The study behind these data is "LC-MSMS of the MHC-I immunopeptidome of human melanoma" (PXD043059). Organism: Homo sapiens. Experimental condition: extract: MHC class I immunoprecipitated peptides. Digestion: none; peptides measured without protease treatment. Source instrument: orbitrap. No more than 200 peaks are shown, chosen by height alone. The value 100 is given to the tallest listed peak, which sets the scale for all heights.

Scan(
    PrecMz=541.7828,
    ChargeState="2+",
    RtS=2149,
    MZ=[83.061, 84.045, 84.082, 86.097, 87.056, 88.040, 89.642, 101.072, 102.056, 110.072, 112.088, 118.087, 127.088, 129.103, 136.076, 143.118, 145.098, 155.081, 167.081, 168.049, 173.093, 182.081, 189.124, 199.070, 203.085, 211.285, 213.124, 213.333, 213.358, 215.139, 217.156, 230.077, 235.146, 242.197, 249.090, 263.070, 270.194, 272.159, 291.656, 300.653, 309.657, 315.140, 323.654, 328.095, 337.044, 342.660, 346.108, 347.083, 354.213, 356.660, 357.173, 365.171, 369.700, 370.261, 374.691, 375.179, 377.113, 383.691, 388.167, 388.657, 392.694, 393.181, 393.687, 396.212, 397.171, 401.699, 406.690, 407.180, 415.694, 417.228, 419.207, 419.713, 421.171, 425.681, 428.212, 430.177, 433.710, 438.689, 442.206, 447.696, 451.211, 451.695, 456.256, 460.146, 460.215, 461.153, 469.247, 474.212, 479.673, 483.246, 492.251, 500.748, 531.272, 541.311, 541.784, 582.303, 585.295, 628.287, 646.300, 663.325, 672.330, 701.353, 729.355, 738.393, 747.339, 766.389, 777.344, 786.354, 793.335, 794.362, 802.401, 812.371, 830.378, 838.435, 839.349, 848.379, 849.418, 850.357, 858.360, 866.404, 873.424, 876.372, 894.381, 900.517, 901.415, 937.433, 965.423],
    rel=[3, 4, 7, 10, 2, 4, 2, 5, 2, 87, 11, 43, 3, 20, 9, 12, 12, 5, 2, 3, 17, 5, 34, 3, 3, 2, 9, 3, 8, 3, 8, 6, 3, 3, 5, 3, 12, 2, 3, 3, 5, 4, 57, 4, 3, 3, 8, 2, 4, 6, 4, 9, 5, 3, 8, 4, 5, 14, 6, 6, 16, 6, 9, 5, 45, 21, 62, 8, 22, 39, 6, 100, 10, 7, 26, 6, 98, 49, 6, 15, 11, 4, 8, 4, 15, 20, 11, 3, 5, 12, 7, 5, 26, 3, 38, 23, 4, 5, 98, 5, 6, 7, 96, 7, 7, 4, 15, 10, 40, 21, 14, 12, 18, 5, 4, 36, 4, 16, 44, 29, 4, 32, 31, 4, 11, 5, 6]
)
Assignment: RLADESGHVV (very strong, 99%)
Modifications: none; Chemical formula: C45H75N15O16; Mass error: -0.5 ppm; Share of listed intensity explained: 25%; Cleavages seen: 7 of 9; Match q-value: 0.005; Source protein: Erythropoietin receptor (EPOR, P19235); Residues: 154-163; Measured neutral mass: 1081.551 Da
Fragment assignments: imm(E-H2O) 84.045, imm(L/I) 86.097, imm(D) 88.040, imm(E) 102.056, imm(H) 110.072, imm(R-NH3) 112.088, y1 118.087, y2 217.156, a2 242.197, b2 270.194, y3 354.213, b8^2 433.710, b4 456.256, b9^2 483.246, parent^2 541.784, b5 585.295, b6 672.330, b7 729.355, b8 866.404